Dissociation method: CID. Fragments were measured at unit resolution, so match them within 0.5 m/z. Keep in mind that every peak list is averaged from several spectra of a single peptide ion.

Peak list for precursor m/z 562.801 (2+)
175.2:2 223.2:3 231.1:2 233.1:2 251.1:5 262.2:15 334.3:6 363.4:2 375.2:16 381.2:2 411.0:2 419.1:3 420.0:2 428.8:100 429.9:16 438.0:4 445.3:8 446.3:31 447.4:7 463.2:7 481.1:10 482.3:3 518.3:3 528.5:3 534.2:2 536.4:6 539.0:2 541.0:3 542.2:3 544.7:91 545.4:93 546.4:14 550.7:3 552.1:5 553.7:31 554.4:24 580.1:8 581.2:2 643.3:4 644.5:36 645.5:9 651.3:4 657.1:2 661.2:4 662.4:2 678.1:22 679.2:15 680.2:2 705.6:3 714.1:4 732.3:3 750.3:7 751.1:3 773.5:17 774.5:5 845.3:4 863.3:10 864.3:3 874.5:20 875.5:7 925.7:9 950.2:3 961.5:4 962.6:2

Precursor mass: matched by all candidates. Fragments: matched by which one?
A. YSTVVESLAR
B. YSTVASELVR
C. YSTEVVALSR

Candidate C, YSTEVVALSR. Looking at matched b and y ions, we get 11 for A, 8 for B and 17 for C.

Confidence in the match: secure, 99%
Explained peaks: 175.2 [y1], 223.2 [a2], 233.1 [b2-H2O], 251.1 [b2], 262.2 [y2], 375.2 [y3], 428.8 [y8-H2O(2+)], 446.3 [y4], 447.4 [y4 13C], 463.2 [b4-H2O], 481.1 [b4], 482.3 [b4 13C], 545.4 [y5], 546.4 [y5 13C], 553.7 [precursor-H2O(2+)], 580.1 [b5], 581.2 [b5 13C], 644.5 [y6], 645.5 [y6 13C], 732.3 [b7-H2O], 750.3 [b7], 773.5 [y7], 774.5 [y7 13C], 863.3 [b8], 864.3 [b8 13C], 874.5 [y8], 875.5 [y8 13C], 961.5 [y9], 962.6 [y9 13C]